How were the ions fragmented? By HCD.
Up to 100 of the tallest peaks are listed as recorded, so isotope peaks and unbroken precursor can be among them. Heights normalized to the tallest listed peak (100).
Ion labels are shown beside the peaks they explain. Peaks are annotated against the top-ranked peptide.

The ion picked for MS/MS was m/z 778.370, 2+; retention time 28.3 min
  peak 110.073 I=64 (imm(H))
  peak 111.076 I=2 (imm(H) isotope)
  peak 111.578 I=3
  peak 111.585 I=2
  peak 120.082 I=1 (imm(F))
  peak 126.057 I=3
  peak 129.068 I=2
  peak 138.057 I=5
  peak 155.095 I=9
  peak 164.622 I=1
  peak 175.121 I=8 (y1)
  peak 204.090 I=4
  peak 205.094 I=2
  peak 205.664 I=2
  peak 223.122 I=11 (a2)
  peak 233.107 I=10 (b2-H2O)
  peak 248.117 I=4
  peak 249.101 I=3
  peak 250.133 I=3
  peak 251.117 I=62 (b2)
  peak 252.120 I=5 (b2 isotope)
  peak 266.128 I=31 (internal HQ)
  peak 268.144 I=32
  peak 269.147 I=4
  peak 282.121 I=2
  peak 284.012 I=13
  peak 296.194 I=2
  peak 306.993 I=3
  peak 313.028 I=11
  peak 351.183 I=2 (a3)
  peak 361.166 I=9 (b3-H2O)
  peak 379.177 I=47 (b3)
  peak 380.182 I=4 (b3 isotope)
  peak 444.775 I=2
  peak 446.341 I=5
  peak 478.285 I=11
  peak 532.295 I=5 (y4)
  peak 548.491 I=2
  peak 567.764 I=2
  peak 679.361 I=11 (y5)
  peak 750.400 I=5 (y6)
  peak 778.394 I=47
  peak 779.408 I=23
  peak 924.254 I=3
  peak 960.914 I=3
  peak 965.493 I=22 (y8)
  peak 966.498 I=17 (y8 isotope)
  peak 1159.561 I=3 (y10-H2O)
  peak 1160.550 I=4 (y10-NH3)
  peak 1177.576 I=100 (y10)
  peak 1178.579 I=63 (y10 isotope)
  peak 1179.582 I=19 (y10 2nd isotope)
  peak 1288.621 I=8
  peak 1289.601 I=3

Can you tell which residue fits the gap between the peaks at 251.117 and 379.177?
The separation is 128.060, consistent with glutamine (Q) at residue mass 128.059.

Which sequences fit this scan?
[Acetyl]-AHQPDNTAFTQQR (prob. 99%)

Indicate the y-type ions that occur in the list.
y1, y4, y5, y6, y8 and y10.

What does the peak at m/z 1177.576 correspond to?
mz=1177.576; ion=y10; description=the last 10 residues (PDNTAFTQQR), charge 1+